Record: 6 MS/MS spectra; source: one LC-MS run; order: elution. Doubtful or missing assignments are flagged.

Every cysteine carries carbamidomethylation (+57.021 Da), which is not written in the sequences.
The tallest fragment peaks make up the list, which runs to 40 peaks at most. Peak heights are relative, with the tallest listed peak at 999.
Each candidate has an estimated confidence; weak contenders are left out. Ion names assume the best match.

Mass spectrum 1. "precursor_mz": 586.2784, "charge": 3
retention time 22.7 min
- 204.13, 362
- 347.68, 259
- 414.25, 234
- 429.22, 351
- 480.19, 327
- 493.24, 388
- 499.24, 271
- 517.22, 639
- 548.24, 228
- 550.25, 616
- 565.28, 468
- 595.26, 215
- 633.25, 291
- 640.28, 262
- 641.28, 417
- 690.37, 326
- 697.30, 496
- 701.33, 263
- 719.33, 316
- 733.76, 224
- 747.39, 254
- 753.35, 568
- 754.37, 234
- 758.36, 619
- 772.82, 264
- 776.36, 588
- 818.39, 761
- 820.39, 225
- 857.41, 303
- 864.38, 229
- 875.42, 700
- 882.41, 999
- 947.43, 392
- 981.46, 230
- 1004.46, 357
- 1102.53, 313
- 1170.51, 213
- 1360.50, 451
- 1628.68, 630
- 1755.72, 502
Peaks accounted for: no assignments
Best match: no confident match

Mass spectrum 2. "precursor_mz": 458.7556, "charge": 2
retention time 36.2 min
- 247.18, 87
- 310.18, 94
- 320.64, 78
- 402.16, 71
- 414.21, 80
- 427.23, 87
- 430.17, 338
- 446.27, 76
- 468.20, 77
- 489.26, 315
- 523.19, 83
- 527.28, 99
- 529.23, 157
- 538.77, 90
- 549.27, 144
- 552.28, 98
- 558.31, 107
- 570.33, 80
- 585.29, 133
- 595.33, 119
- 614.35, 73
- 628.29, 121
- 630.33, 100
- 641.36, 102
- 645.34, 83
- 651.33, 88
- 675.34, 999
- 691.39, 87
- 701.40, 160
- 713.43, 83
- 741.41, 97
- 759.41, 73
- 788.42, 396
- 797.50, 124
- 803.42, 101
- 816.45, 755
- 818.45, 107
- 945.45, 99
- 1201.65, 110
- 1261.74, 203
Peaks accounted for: no assignments
Best match: unassigned

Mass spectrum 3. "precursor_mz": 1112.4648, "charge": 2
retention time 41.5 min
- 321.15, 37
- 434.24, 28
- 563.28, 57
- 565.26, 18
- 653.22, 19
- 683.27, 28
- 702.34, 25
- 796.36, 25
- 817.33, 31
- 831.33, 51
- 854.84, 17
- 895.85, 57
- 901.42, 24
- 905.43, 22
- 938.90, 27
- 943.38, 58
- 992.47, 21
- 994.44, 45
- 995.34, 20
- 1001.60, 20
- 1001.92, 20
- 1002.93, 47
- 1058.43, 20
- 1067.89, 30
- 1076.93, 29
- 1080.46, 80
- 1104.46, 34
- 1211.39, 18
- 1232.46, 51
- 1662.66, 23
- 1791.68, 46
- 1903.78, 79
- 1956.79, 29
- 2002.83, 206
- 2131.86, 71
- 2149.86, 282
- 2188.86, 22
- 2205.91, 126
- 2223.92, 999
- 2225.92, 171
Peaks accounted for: no assignments
Best match: unidentified

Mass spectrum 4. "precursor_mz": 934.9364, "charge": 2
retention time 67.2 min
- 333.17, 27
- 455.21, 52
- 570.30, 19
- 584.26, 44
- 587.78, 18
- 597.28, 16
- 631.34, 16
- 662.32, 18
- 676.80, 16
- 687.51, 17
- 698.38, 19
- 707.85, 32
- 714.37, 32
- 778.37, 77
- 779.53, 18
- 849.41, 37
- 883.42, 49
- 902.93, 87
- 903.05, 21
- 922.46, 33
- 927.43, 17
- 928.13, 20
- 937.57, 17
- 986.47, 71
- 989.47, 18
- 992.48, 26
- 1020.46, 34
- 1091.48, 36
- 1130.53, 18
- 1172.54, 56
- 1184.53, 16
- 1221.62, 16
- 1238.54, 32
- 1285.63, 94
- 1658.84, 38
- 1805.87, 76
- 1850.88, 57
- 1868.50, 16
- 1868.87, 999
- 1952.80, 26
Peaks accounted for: no assignments
Best match: unknown

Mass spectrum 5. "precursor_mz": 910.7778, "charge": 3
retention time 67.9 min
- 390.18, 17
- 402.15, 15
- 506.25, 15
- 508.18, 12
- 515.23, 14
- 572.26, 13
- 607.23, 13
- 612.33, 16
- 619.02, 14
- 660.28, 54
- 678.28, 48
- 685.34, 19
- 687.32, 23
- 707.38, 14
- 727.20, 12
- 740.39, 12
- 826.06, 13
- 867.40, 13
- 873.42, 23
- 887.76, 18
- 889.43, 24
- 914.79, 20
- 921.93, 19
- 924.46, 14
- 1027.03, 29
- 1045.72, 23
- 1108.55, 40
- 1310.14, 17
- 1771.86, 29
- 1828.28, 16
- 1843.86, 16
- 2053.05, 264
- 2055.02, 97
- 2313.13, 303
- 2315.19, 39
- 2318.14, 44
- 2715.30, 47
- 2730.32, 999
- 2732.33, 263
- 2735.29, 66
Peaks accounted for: no assignments
Best match: unidentified

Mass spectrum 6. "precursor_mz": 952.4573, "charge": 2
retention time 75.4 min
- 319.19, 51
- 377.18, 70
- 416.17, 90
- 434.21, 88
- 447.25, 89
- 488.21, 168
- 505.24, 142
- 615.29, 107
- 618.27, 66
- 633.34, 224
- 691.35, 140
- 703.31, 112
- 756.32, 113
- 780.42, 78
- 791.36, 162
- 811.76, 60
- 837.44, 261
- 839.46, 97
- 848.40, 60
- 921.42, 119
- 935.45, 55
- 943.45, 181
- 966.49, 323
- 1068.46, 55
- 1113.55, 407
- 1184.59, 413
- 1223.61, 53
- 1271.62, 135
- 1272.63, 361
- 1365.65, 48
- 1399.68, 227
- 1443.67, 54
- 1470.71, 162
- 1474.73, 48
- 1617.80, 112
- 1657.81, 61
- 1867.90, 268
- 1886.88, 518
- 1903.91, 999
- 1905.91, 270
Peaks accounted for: no assignments
Best match: not identified

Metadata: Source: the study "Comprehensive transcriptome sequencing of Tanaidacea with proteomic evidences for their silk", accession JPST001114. The biological material was derived from Zeuxo ezoensis. The peptides result from digestion with trypsin. These spectra were measured on timsTOF Pro.